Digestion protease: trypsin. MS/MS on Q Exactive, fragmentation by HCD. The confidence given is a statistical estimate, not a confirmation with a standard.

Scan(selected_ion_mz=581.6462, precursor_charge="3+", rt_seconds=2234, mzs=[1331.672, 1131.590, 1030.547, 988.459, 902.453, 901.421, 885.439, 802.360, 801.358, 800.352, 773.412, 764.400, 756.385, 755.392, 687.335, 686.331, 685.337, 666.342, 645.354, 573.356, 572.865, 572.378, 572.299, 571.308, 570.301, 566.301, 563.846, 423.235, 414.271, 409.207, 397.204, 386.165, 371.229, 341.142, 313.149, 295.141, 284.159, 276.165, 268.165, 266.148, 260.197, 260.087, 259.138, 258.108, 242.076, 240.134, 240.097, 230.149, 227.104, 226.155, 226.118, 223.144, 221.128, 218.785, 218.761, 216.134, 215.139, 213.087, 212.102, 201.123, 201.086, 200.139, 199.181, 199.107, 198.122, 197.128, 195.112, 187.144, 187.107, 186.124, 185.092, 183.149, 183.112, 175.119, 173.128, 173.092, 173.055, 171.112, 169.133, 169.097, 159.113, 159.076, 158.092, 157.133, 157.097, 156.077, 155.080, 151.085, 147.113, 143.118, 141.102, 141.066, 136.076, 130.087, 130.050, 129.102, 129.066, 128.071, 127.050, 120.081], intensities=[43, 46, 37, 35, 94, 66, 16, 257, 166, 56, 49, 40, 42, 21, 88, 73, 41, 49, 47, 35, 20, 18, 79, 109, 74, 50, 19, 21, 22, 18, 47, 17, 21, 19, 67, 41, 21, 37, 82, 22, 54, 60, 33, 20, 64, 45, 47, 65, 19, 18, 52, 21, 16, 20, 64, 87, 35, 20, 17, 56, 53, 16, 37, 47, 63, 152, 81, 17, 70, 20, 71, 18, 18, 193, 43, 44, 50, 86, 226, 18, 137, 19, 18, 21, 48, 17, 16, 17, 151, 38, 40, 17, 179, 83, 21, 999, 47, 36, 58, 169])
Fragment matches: y1 (147.113) | y2 (260.197) | y5 (645.354) | y6 (773.412) | y7 (902.453) | y8 (1030.547) | y9 (1131.590) | y9^2 (566.301) | y11 (1331.672) | y11^2 (666.342) | y13^2 (764.400) | b2 (216.134) | b3^2 (157.097) | y1-18 (129.102) | y1-17 (130.087) | y3-17 (371.229) | y6-17 (756.385) | b2-18 (198.122) | b2-17 (199.107)
Best match: KSPVAETKEQEQQLK - high
Chemical formula: C74H127N21O27 | Precursor error: -2.4 ppm | Precursor neutral mass: 1741.917 Da